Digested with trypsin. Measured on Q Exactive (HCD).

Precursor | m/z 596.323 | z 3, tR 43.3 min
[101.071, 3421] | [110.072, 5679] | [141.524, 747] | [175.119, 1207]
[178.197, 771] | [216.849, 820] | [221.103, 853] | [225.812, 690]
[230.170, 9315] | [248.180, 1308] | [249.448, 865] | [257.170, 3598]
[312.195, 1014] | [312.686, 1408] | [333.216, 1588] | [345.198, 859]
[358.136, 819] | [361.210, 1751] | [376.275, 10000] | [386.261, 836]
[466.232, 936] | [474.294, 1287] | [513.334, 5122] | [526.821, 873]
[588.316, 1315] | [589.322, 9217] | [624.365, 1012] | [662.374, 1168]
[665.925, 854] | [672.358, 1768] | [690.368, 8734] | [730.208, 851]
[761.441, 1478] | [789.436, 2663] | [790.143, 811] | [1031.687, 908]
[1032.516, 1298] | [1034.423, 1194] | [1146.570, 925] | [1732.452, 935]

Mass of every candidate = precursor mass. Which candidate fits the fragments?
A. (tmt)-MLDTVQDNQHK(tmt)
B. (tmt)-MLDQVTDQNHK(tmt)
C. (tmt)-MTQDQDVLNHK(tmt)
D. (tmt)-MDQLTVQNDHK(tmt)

It's A: (tmt)-MLDTVQDNQHK(tmt).

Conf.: high, 99%
Assignments: y1 at 376.275, y2 at 513.334, y2 2+ at 257.170, b1 at 361.210, b2 at 474.294, b3 at 589.322, b4 at 690.368, b5 at 789.436, b7 at 1032.516, b8 at 1146.570, y3-NH3 at 624.365, y3-NH3 2+ at 312.686, b4-H2O at 672.358, a1 at 333.216, a4 at 662.374, a5 at 761.441, int. QDN at 358.136, imm(Q) at 101.071, imm(H) at 110.072, tag ion at 230.170